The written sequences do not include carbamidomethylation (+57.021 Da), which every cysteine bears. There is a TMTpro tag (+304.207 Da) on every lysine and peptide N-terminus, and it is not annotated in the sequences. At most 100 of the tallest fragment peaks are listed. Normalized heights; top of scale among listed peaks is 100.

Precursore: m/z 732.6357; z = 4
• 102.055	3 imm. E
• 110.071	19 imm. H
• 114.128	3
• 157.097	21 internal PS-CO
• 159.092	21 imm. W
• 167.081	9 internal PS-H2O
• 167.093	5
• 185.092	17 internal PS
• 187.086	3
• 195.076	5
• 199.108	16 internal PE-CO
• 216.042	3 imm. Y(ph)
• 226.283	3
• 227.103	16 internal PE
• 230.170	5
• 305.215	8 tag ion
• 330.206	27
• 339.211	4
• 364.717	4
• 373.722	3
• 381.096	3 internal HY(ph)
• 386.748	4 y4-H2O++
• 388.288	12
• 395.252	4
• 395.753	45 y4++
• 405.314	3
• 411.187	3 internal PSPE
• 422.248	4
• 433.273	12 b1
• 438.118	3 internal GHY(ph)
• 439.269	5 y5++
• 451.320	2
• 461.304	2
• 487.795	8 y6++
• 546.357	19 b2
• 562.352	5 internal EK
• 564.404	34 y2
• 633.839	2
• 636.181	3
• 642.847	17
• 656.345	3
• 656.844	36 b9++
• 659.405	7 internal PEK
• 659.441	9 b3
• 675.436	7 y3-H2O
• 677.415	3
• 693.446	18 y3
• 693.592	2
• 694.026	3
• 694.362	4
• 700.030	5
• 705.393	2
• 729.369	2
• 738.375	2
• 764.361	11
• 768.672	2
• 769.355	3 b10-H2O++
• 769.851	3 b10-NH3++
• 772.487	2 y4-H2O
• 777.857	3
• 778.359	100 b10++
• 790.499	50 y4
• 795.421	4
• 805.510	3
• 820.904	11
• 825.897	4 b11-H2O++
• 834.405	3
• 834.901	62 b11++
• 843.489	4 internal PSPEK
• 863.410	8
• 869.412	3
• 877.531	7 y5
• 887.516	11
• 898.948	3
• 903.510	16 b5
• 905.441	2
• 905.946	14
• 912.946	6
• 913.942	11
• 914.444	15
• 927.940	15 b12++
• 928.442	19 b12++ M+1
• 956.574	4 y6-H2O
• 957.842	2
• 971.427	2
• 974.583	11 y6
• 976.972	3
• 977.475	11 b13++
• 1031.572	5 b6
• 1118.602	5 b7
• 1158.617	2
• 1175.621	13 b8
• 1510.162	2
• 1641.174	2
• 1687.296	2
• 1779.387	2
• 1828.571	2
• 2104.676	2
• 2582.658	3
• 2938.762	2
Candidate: QIIEDQSGHY(ph)IWVPSPEKL
Probability correct: 0.99
Chemical formula: C119[13C]14H206N27[15N]4O40P; Calculated monoisotopic mass: 2926.5127 Da; Error: +0.3 ppm; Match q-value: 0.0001; Protein's organism: Homo sapiens; Precursor neutral mass: 2926.514 Da; Order not fixed by the main ion series: E4-D5, K18-L19

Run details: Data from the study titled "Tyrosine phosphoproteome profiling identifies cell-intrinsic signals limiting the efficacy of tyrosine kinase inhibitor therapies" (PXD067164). In terms of species, the sample is from Homo sapiens. Sample details: material: cultured cancer cells; medium: RPMI-1640 with 10% FBS; extract: phosphotyrosine peptide immunoprecipitation then Fe-NTA enrichment. The proteins had been digested by trypsin. Spectra were acquired by HCD fragmentation; the instrument was Orbitrap Exploris 480.